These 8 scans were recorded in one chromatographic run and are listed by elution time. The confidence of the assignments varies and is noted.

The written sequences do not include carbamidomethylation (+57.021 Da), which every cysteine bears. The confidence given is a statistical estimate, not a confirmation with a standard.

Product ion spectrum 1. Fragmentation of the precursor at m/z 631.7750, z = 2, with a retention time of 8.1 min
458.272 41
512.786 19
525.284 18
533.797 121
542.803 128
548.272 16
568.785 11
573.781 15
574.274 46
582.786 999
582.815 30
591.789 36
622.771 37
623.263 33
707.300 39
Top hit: S(ph)RSRAS(ph)PVSR (0.45) or SRS(ph)RAS(ph)PVSR (0.10)
Positional isomers that this scan does not fully resolve.
Labelled peaks for the leading candidate: y4 = 458.272; y9^2+ = 548.272; b6-H3PO4 = 707.300; parent-H3PO4^2+ = 582.786; parent-H2O^2+ = 622.771; parent-NH3^2+ = 623.263

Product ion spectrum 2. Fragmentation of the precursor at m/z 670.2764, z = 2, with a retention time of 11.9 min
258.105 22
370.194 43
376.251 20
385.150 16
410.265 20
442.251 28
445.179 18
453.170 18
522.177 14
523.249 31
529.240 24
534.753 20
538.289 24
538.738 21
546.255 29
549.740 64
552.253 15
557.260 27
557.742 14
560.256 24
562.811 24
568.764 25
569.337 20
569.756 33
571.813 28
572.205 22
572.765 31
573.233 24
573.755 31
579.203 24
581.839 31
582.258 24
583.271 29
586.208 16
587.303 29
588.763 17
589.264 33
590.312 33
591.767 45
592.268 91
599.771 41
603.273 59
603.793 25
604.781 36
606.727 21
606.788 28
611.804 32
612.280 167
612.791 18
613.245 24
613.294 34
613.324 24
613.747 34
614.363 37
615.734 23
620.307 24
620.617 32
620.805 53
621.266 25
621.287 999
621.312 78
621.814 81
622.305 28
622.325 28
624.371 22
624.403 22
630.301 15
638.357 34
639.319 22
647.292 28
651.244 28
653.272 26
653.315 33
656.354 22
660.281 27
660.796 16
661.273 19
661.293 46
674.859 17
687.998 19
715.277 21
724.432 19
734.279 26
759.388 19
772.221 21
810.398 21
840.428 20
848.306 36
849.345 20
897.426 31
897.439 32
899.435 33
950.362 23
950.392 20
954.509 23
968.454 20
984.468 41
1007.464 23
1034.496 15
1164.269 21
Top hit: S(ph)STSGSDFDTKK (0.70) or SS(ph)TSGSDFDTKK (0.15)
Positional isomers that this scan does not fully resolve.
Protein match: Transcriptional regulator ATRX (ATRX, P46100)
Location: 783-794
Labelled peaks for the leading candidate: y3 = 376.251; y5 = 638.357; y8 = 897.426; y9 = 984.468; y10-NH3^2+ = 534.753; b3-H3PO4 = 258.105; parent-H3PO4^2+ = 621.287; parent-H2O^2+ = 661.273

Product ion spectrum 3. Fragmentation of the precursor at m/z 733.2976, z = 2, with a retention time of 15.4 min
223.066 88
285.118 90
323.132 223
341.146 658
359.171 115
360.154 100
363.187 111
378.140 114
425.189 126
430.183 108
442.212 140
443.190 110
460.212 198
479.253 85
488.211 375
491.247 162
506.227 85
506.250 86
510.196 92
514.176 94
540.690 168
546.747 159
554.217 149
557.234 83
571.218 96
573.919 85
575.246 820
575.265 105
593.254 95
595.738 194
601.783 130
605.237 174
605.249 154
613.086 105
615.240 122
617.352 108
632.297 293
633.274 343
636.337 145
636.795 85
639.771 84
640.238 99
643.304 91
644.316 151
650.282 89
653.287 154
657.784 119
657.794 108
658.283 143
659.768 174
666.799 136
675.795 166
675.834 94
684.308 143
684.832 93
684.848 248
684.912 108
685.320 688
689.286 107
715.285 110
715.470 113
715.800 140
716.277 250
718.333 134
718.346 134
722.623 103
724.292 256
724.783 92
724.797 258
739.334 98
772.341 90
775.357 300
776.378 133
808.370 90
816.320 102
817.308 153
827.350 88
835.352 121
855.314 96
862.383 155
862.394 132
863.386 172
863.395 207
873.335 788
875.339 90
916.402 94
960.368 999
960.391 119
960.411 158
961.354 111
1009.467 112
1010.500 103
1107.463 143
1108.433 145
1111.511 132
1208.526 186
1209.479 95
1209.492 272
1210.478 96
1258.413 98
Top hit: EQTFSGGTS(ph)QDTK (0.75) or EQTFSGGT(ph)SQDTK (0.20)
Positional isomers that this scan does not fully resolve.
Protein match: Thyroid hormone receptor-associated protein 3 (THRAP3, Q9Y2W1)
Location: 203-215
Labelled peaks for the leading candidate: y3 = 363.187; y4 = 491.247; y7 = 816.320; y8 = 873.335; y9 = 960.368; y10^2+ = 554.217; b4 = 506.227; b5 = 593.254; b6 = 650.282; y5-H2O = 640.238; y7-H3PO4 = 718.333; y8-H3PO4 = 775.357; y8-H2O = 855.314; y9-H3PO4 = 862.394; y10-H3PO4 = 1009.467; y11-H2O^2+ = 595.738; y12-H2O^2+ = 659.768; b3-H2O = 341.146; b4-H2O = 488.211; b5-H2O = 575.246; b7-H2O = 689.286; parent-H3PO4^2+ = 684.308; parent-H2O^2+ = 724.292; parent-NH3^2+ = 724.783; parent-H2O^2+ isotope = 724.797

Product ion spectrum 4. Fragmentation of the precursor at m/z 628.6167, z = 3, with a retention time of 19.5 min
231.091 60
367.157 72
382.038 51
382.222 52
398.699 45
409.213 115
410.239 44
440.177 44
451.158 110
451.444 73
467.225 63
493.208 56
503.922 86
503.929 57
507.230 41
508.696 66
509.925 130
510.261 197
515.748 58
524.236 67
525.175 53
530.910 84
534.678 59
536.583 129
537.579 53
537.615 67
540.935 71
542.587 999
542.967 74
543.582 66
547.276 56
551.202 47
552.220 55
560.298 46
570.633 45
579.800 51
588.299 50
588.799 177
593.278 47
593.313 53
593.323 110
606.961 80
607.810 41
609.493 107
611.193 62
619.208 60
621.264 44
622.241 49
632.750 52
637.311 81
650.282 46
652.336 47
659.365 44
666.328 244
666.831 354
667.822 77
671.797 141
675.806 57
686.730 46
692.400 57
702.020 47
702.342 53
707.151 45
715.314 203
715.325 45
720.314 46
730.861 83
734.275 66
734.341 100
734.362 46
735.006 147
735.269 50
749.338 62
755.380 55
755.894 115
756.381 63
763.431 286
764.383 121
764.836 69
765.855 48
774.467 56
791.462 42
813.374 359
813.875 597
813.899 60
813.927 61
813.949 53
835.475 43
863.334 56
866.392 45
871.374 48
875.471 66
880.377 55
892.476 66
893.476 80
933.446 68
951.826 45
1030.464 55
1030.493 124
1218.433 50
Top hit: EEPVSS(ph)GPEEAVGKSSSK (0.90) or EEPVS(ph)SGPEEAVGKSSSK (0.10)
Positional isomers that this scan does not fully resolve.
Chemical formula: C74H123N20O35P
Monoisotopic mass: 1882.8197 Da
Precursor mass error: +4.5 ppm
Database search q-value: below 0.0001
Protein match: Nucleolar protein 56 (NOP56, O00567)
Location: 565-582
Labelled peaks for the leading candidate: y6 = 593.323; y7 = 692.400; y8 = 763.431; y8^2+ = 382.222; y9 = 892.476; y12^2+ = 588.299; y13^2+ = 671.797; y14^2+ = 715.314; y15^2+ = 764.836; y16^2+ = 813.374; y16^3+ = 542.587; y14-H3PO4^2+ = 666.328; y16-H3PO4^2+ = 764.383; b5-H2O = 524.236; internal PVSS(ph) = 451.158; y14-H3PO4^2+ isotope = 666.831; y16^2+ isotope = 813.875

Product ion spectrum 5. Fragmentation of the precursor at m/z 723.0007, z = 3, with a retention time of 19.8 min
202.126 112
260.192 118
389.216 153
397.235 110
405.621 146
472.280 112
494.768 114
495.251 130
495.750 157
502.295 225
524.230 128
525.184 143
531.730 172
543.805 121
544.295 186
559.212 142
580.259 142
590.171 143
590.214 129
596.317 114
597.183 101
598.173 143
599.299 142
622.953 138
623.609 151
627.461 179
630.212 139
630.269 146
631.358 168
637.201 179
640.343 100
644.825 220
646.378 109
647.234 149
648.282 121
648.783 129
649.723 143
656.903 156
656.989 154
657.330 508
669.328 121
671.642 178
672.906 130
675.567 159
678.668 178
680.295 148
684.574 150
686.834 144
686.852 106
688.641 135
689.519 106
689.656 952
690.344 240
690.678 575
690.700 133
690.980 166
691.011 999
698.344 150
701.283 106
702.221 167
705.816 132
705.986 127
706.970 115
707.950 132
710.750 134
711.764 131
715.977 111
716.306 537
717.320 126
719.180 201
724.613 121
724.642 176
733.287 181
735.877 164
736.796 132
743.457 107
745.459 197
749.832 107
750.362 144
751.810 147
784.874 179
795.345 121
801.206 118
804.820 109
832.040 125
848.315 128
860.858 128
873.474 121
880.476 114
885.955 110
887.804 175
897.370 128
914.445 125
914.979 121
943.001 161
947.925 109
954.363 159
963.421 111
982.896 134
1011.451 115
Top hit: GKGS(ph)LGSQGAKDEPEEELQK (0.50) or GKGSLGS(ph)QGAKDEPEEELQK (0.05)
Positional isomers that this scan does not fully resolve.
Labelled peaks for the leading candidate: y12^2+ = 686.834; b6 = 580.259; b8 = 795.345; b13^2+ = 648.282; b13-H3PO4^2+ = 599.299; parent-H3PO4^3+ = 690.344; parent-NH3^3+ = 717.320; b13^2+ isotope = 648.783; parent-H3PO4^3+ isotope = 690.678; parent-H3PO4^3+ 2nd isotope = 691.011

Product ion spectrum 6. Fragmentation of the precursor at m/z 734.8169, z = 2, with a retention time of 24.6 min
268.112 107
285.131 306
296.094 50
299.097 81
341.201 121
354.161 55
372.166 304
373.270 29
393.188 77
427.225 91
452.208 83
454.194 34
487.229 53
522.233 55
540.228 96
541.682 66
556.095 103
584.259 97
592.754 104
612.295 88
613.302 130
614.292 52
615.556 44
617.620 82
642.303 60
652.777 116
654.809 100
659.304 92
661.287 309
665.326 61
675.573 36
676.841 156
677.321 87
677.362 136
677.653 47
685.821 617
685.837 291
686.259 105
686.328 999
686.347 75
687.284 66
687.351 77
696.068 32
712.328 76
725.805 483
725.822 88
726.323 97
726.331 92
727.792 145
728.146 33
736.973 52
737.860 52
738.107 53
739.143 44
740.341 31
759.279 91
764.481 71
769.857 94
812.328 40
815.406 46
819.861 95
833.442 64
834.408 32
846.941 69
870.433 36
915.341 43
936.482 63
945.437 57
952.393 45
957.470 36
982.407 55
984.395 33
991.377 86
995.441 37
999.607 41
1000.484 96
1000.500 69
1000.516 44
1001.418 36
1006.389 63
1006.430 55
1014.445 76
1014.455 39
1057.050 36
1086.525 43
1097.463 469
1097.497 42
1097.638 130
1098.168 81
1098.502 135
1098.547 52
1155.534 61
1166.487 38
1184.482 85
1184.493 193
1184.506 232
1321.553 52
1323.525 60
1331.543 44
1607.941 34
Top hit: FHSPSTTWS(ph)PNK (0.90)
Chemical formula: C63H90N17O22P
Monoisotopic mass: 1467.6184 Da
Precursor mass error: +0.6 ppm
Protein match: Protein SCAF11 (SCAF11, Q99590)
Location: 794-805
Labelled peaks: y6 = 812.328; y9 = 1097.463; y10 = 1184.493; y10^2+ = 592.754; y11 = 1321.553; y11^2+ = 661.287; b2 = 285.131; b3 = 372.166; y4-H3PO4 = 427.225; y5-H3PO4 = 613.302; y7-H3PO4 = 815.406; y8-H2O = 982.407; y9-H2O^2+ = 540.228; y10-H3PO4 = 1086.525; y10-H2O = 1166.487; y11-H3PO4^2+ = 612.295; y11-NH3^2+ = 652.777; b3-H2O = 354.161; b7-H2O = 740.341; parent-H3PO4^2+ = 685.821; parent-H2O^2+ = 725.805; parent-H3PO4^2+ isotope = 686.328

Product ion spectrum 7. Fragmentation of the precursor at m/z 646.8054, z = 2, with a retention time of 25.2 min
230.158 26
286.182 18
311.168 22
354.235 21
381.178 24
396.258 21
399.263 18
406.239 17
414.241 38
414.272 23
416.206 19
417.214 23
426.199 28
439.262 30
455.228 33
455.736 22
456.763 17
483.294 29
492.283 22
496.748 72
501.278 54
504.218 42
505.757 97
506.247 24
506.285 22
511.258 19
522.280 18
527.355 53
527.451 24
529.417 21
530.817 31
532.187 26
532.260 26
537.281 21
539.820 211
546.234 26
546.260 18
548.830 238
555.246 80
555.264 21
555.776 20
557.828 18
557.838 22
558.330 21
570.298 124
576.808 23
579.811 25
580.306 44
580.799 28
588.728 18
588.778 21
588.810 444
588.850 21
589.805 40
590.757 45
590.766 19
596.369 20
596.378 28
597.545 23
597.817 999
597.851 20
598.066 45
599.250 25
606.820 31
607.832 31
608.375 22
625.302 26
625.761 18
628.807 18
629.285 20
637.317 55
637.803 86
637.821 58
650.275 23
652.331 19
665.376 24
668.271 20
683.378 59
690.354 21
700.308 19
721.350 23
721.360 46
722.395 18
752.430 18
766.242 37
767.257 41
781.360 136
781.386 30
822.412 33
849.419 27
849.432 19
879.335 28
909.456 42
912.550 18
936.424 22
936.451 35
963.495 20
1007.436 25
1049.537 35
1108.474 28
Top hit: LATKLS(ph)SS(ph)LGR (0.85) or LATKLS(ph)S(ph)SLGR (0.10)
Positional isomers that this scan does not fully resolve.
Chemical formula: C48H91N15O22P2
Monoisotopic mass: 1291.5938 Da
Precursor mass error: +1.9 ppm
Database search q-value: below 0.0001
Protein match: Rhotekin (RTKN, Q9BST9)
Location: 213-223
Labelled peaks for the leading candidate: y5 = 599.250; y6 = 766.242; y7 = 879.335; y8 = 1007.436; y8^2+ = 504.218; y9 = 1108.474; b4 = 414.272; b5 = 527.355; b7 = 781.386; y4-H3PO4 = 414.241; y5-H3PO4 = 501.278; y6-H3PO4 = 668.271; y7-H3PO4 = 781.360; y8-H3PO4 = 909.456; y8-H3PO4^2+ = 455.228; y9-H3PO4^2+ = 505.757; y9-NH3^2+ = 546.234; b4-H2O = 396.258; b6-H3PO4 = 596.378; b9-H3PO4 = 963.495; parent-H3PO4^2+ = 597.817; parent-H2O^2+ = 637.803

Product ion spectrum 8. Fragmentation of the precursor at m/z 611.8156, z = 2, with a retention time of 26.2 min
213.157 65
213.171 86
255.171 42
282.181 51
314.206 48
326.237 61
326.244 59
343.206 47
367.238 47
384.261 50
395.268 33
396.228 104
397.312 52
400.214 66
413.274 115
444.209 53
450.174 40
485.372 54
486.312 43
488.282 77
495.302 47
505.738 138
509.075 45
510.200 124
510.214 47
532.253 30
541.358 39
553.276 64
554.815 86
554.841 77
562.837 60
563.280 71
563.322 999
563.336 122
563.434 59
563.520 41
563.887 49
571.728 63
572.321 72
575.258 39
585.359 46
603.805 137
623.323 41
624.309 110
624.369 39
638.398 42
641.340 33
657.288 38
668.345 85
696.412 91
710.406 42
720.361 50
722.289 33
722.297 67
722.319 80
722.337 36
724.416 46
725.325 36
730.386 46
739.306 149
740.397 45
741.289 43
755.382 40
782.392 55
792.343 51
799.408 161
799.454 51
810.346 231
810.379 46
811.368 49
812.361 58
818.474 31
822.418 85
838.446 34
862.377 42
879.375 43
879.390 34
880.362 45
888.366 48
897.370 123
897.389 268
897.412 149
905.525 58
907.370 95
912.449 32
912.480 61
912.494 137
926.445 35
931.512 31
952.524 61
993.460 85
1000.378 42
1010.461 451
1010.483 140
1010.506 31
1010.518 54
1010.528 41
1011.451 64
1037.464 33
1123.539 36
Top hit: VLLSAQTS(ph)PAR (0.98)
Chemical formula: C49H88N15O19P
Monoisotopic mass: 1221.6119 Da
Precursor mass error: +3.9 ppm
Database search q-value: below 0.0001
Protein match: Fas-activated serine/threonine kinase (FASTK, Q14296)
Location: 38-48
Labelled peaks: y3 = 343.206; y4 = 510.214; y6 = 739.306; y7 = 810.346; y8 = 897.389; y9 = 1010.461; y9^2+ = 505.738; y10 = 1123.539; b2 = 213.157; b3 = 326.244; b4 = 413.274; y6-H3PO4 = 641.340; y6-NH3 = 722.289; y7-H2O = 792.343; y8-H3PO4 = 799.408; y8-H2O = 879.375; y8-NH3 = 880.362; y8-H3PO4^2+ = 400.214; y9-H3PO4 = 912.494; y9-NH3 = 993.460; y10-H2O^2+ = 553.276; b4-H2O = 395.268; internal LLS = 314.206

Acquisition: Source organism: Homo sapiens. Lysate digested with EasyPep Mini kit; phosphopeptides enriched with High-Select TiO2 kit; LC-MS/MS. Sample conditions: strain: HEK293T; material: cell lysate; extract: TiO2 phosphopeptide enrichment; genotype: GFP only (control). Proteolysis: trypsin.